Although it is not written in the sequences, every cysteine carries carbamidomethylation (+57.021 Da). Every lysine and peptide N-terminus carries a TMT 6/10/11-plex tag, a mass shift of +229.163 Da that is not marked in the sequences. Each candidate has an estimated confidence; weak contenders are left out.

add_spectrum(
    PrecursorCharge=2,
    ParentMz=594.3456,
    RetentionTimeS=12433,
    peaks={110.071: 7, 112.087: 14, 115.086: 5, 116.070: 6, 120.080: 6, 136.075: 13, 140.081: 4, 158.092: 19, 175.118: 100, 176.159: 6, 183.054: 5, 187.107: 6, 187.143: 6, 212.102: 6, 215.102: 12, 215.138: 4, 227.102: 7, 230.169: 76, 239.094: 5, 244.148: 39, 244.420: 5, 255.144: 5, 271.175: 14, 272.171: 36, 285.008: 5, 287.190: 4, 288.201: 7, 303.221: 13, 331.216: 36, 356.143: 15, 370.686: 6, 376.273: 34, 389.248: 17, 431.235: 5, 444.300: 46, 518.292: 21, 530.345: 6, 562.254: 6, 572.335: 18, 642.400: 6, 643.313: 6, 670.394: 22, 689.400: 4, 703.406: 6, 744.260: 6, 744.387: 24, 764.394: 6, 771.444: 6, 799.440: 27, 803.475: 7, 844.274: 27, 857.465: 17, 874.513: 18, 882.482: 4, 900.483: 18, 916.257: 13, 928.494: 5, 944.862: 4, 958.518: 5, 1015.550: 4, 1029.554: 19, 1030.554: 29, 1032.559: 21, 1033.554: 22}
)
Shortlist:
* TLPEETLR: firm
Modified residues: only the fixed ones
Chemical formula: C49[13C]4H91N12[15N]O17
Calculated monoisotopic mass: 1186.6760 Da
Precursor error: +0.5 ppm
Bonds covered: 6 of 7
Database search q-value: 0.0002
Source protein: Cyclic nucleotide-binding domain-containing protein (CHLRE_08g367950v5, A0A2K3DH11)
Organism: Chlamydomonas reinhardtii
Observed mass: 1186.677 Da
Stretches of unproven order: P3-E4
Peak identities: 112.087 = imm(R-NH3), 158.092 = y1-NH3, 175.118 = y1, 230.169 = tag ion, 271.175 = y2-NH3, 288.201 = y2, 303.221 = a1, 331.216 = b1, 356.143 = internal PEE, 389.248 = y3, 444.300 = b2, 518.292 = y4, 642.400 = a4, 670.394 = b4, 744.387 = y6, 771.444 = a5, 799.440 = b5, 857.465 = y7, 900.483 = b6

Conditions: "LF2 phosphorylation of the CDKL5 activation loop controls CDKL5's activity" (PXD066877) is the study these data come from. The biological source of the sample is Chlamydomonas reinhardtii. Recorded for this sample: method: TMT 6-plex, Q Exactive Plus. Proteolysis was carried out with trypsin. Fragmentation = HCD.